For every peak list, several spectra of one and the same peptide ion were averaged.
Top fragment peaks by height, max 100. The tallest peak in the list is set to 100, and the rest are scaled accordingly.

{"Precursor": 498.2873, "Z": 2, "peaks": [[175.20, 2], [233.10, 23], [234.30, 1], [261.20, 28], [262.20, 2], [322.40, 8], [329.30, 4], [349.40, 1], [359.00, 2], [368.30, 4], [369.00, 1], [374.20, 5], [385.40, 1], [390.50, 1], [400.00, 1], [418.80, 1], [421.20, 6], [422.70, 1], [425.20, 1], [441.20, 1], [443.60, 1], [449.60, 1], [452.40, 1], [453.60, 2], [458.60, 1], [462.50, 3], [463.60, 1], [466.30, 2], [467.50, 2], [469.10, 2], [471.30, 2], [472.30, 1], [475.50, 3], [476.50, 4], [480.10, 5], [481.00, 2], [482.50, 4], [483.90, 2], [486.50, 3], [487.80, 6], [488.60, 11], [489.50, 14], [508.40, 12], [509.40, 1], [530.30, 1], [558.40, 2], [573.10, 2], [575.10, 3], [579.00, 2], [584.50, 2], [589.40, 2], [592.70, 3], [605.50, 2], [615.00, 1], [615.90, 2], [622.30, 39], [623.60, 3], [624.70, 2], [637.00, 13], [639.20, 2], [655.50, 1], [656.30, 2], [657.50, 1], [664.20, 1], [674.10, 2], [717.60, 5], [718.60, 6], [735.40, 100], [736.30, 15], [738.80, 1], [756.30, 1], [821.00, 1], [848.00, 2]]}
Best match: FLINSVFR (99%)
Mods: none
Matched intensity: 66%
Protein match: Uncharacterized Sel1-like repeat-containing protein C1B3.10c (SPAC1B3.10c, O13875)
Protein positions: 527-534
Species: Schizosaccharomyces pombe
Residues whose order the peaks leave open: F1-L2, F7-R8
Explained peaks: a2 at 233.10 | b2 at 261.20 | y2 at 322.40 | y6++ at 368.30 | b3 at 374.20 | y3 at 421.20 | b4-NH3 at 471.30 | precursor-H2O++ at 489.50 | y4 at 508.40 | y4 iso1 at 509.40 | b5 at 575.10 | y5 at 622.30 | b6-H2O at 656.30 | y6 at 735.40 | y6 iso1 at 736.30

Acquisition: Material from Schizosaccharomyces pombe was analysed. These are CID spectra. The fragment scans are low resolution (about ±0.5 m/z).